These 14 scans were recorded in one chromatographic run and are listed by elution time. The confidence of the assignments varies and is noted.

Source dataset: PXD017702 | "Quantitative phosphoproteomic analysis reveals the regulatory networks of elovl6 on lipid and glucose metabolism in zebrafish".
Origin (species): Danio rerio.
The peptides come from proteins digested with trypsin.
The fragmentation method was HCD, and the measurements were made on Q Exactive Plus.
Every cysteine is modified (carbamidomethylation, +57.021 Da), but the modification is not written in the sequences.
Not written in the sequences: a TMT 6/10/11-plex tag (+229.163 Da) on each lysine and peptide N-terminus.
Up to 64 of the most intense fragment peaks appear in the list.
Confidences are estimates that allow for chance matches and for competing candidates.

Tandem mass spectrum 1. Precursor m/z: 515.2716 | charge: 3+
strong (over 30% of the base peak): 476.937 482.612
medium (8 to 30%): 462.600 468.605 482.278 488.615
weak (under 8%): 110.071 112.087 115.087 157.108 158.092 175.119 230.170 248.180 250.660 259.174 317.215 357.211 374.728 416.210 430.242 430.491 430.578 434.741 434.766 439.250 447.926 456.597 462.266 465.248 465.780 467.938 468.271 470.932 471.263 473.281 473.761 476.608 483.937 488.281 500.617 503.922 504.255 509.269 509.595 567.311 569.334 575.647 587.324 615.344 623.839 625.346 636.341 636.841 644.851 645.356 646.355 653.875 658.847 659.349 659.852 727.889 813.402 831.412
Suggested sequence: RNS[+79.9663]EDKTR
Est. probability: 0.70
Fragment assignments: 112.087 is imm R-NH3 | 157.108 is y1-H2O | 158.092 is y1-NH3 | 175.119 is y1 | 230.170 is whole tag | 250.660 is b2++ | 317.215 is y3++ | 374.728 is y4++ | 430.242 is y5-H2O++ | 439.250 is y5++ | 473.761 is y6-H3PO4++ | 482.612 is precursor-H3PO4+++ | 509.269 is precursor-H2O+++ | 509.595 is precursor-NH3+++ | 569.334 is b3-H3PO4 | 813.402 is b5-H3PO4

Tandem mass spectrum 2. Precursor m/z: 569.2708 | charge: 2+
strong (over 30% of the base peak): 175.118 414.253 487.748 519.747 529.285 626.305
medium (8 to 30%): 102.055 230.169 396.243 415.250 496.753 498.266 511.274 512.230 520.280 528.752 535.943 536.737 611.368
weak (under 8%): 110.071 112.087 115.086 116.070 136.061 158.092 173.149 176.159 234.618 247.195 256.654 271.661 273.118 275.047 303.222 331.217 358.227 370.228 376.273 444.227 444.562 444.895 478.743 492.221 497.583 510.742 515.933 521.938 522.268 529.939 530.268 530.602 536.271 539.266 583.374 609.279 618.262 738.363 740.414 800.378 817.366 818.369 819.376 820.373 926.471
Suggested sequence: TT[+79.9663]PPPCR
Est. probability: 0.30
Fragment assignments: 112.087 is imm R-NH3 | 158.092 is y1-NH3 | 175.118 is y1 | 230.169 is whole tag | 303.222 is a1 | 331.217 is b1 | 414.253 is b2-H3PO4 | 512.230 is b2 | 520.280 is precursor-H3PO4++ | 609.279 is b3 | 626.305 is y5

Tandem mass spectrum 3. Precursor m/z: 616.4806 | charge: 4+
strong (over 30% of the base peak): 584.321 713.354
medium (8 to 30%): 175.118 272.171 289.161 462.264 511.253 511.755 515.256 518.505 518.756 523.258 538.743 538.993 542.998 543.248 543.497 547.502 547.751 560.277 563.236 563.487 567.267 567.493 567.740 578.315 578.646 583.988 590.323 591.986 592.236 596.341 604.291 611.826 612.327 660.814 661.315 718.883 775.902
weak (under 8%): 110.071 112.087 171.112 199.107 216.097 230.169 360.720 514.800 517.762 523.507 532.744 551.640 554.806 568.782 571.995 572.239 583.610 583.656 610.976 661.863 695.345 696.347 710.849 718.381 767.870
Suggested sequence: none found

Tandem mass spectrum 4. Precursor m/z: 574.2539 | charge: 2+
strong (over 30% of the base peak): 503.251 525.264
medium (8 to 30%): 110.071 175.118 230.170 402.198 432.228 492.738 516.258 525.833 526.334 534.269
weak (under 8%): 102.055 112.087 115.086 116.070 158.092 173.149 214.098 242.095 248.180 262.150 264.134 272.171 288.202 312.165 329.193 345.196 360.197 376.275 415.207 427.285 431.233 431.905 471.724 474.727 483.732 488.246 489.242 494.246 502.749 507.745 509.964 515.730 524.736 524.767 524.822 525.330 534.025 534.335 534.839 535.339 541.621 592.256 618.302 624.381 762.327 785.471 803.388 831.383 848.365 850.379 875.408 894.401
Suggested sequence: SDCTS[+79.9663]LR
Est. probability: 0.35
Alternatives: SDCT[+79.9663]SLR 0.15
Fragment assignments (top candidate): 112.087 is imm R-NH3 | 158.092 is y1-NH3 | 175.118 is y1 | 230.170 is whole tag | 288.202 is y2 | 432.228 is b2 | 525.264 is precursor-H3PO4++ | 592.256 is b3 | 618.302 is y5-H3PO4 | 762.327 is b5-H3PO4 | 875.408 is b6-H3PO4

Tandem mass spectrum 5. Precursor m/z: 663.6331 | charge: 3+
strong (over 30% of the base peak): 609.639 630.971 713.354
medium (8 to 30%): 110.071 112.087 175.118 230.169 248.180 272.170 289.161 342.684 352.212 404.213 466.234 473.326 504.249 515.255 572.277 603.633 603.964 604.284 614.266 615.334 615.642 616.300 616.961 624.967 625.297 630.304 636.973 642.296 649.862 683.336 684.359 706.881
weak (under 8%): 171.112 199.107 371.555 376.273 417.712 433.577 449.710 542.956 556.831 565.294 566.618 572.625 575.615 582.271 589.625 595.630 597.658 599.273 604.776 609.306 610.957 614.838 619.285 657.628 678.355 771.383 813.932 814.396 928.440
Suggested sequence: DRGGS[+79.9663]PPDRTDM[+15.9949]FGR
Est. probability: 0.50
Fragment assignments: 112.087 is imm R-NH3 | 175.118 is y1 | 230.169 is whole tag | 342.684 is b5-H3PO4++ | 417.712 is y7-CH4SO++ | 449.710 is y7++ | 572.277 is y10-CH4SO++ | 604.284 is y10++ | 615.334 is b4 | 630.971 is precursor-H3PO4+++ | 642.296 is precursor-CH4SO+++ | 657.628 is precursor-H2O+++ | 683.336 is b11-H3PO4++ | 684.359 is b5-H3PO4

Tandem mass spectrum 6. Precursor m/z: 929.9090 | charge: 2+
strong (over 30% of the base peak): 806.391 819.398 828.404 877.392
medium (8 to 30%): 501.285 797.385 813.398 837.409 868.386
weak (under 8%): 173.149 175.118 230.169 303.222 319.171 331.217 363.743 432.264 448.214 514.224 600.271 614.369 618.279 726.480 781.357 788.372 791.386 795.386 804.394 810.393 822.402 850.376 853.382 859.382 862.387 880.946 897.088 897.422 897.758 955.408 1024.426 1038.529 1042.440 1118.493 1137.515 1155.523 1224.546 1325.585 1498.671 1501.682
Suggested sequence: unidentified

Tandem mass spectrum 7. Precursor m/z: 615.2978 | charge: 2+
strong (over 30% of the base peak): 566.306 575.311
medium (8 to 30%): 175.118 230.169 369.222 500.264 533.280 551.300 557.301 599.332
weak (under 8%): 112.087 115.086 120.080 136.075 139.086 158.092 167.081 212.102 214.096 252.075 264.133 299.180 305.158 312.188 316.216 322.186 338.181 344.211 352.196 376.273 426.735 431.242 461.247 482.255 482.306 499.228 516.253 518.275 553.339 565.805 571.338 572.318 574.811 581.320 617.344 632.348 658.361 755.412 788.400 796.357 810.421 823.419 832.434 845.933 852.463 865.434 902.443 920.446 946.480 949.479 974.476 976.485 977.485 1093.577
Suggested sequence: NSS[+79.9663]VPNFR
Est. probability: 0.90
Precursor mass error: +0.5 ppm | Explained intensity: 46%
Fragment assignments: 112.087 is imm R-NH3 | 120.080 is imm F | 158.092 is y1-NH3 | 175.118 is y1 | 212.102 is int. PN | 230.169 is whole tag | 305.158 is y2-NH3 | 316.216 is a1 | 322.186 is y2 | 344.211 is b1 | 431.242 is b2 | 500.264 is b3-H3PO4 | 516.253 is y4-NH3 | 533.280 is y4 | 566.306 is precursor-H3PO4++ | 599.332 is b4-H3PO4 | 632.348 is y5 | 788.400 is y7-H3PO4 | 810.421 is b6-H3PO4

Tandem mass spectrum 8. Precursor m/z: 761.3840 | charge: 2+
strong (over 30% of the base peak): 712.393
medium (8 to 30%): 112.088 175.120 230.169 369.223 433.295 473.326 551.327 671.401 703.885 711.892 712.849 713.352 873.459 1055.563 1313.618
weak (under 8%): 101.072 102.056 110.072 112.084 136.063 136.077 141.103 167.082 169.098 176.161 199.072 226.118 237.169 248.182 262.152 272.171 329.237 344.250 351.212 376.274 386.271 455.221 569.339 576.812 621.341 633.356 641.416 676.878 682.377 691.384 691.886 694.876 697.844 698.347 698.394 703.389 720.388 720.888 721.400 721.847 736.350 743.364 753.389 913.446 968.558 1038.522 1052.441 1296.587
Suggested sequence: RGLDSDLS[+79.9663]PPR
Est. probability: 0.80
Fragment assignments: 112.088 is imm R-NH3 | 175.120 is y1 | 230.169 is whole tag | 272.171 is y2 | 351.212 is y3-H2O | 369.223 is y3 | 386.271 is b1 | 551.327 is y5-H3PO4 | 576.812 is b9-H3PO4++ | 671.401 is b4 | 712.393 is precursor-H3PO4++ | 753.389 is y7-H3PO4 | 873.459 is b6 | 1038.522 is y10-H3PO4 | 1055.563 is b8-H3PO4

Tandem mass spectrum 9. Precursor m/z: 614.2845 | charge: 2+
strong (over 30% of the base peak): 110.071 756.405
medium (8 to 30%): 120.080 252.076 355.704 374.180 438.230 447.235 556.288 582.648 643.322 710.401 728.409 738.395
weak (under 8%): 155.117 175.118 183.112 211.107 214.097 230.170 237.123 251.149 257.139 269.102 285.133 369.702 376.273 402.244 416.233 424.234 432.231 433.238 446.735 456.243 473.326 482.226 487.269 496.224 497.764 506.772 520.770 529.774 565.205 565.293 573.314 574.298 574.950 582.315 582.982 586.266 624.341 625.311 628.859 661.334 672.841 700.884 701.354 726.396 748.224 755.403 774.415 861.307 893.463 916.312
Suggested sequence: GEASS[+79.9663]IHFA
Est. probability: 0.45
Alternatives: GEAS[+79.9663]SIHFA 0.45
Fragment assignments (top candidate): 110.071 is imm H | 120.080 is imm F | 230.170 is whole tag | 237.123 is y2 | 251.149 is int. IH | 257.139 is int. HF-CO | 285.133 is int. HF | 374.180 is y3 | 416.233 is b2 | 447.235 is b7-H3PO4++ | 487.269 is b3 | 496.224 is b7++ | 520.770 is b8-H3PO4++ | 556.288 is b4-H2O | 565.293 is precursor-H3PO4++ | 574.298 is b4 | 643.322 is b5-H3PO4 | 756.405 is b6-H3PO4 | 893.463 is b7-H3PO4

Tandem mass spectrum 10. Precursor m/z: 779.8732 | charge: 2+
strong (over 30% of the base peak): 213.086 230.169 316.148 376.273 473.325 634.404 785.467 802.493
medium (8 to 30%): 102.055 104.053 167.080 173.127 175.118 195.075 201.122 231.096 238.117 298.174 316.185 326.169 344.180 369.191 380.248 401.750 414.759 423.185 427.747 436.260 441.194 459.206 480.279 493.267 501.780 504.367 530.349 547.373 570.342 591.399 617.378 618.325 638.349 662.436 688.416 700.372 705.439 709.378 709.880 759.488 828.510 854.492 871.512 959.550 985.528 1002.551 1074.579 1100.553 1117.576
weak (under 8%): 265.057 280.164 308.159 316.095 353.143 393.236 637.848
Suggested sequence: unknown

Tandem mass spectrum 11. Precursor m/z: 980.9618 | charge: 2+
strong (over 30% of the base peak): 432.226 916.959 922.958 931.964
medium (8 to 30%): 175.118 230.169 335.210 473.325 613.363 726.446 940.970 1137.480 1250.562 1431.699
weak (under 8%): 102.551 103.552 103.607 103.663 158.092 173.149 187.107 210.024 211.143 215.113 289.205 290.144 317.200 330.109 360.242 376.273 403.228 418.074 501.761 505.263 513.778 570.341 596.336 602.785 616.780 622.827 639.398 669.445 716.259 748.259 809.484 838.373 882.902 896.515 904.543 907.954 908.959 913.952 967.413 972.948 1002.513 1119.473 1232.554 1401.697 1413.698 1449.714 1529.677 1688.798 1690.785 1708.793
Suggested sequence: no peptide assigned

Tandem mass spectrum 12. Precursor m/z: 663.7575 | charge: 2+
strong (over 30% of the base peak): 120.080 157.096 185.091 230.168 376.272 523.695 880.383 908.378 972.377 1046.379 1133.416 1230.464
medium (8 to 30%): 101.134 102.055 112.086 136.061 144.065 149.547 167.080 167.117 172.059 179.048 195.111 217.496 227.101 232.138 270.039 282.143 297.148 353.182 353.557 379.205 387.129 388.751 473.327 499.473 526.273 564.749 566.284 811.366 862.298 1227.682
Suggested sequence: unknown

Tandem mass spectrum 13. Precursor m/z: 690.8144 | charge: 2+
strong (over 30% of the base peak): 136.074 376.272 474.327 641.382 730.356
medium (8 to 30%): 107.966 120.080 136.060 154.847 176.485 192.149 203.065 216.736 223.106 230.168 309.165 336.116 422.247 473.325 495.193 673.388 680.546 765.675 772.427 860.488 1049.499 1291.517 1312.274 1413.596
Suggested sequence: no confident match

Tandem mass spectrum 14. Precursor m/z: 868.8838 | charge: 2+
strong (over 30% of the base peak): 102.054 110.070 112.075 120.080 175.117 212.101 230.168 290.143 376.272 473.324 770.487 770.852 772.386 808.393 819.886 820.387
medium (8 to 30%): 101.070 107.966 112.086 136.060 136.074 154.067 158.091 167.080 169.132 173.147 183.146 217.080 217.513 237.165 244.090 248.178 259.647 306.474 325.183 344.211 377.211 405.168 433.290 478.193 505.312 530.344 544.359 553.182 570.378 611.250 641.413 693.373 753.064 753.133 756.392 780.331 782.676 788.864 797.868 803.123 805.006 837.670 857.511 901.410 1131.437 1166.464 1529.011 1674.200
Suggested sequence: unidentified